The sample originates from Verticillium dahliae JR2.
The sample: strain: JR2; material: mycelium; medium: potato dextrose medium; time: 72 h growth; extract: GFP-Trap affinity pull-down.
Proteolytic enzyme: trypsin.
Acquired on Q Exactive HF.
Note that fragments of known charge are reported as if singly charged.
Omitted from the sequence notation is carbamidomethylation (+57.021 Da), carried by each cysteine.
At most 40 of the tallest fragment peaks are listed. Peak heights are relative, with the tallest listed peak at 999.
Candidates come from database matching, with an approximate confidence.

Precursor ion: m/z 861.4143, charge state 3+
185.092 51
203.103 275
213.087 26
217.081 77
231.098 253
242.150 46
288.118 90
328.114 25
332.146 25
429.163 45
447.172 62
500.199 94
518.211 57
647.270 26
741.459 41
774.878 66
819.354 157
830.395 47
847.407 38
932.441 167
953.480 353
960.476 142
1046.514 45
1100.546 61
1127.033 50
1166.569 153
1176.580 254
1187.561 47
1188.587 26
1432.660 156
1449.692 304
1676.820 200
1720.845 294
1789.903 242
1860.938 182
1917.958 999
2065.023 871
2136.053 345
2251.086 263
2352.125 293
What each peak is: 203.10 [a2], 213.09 [b2-18], 217.08 [int TD], 231.10 [b2], 242.15 [int LQ], 288.12 [int TDA], 332.15 [b3], 429.16 [b4-18], 447.17 [b4], 500.20 [b5-18], 518.21 [b5], 647.27 [b6-18], 774.88 [y13^2], 847.41 [y7], 1166.57 [y9], 1176.58 [y21^2], 1432.66 [y12-17], 1449.69 [y12], 1676.82 [y14], 1789.90 [y15], 1860.94 [y16], 1917.96 [y17], 2065.02 [y18], 2136.05 [y19], 2251.09 [y20], 2352.13 [y21]
Rank 1: TETDAFGALQVPADRYWGAQTER, 99%
Calculated mass: 2581.2197 Da; Error: +0.5 ppm; Intensity explained: 78%; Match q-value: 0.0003; Protein: fumarate hydratase (BJF96_g5367, A0A2J8D115); Residues: 47-69; Taxon: Verticillium dahliae; Measured neutral mass: 2581.221 Da; Order taken from the database: T1-E2, P12-D14, R15-Y16, W17-R23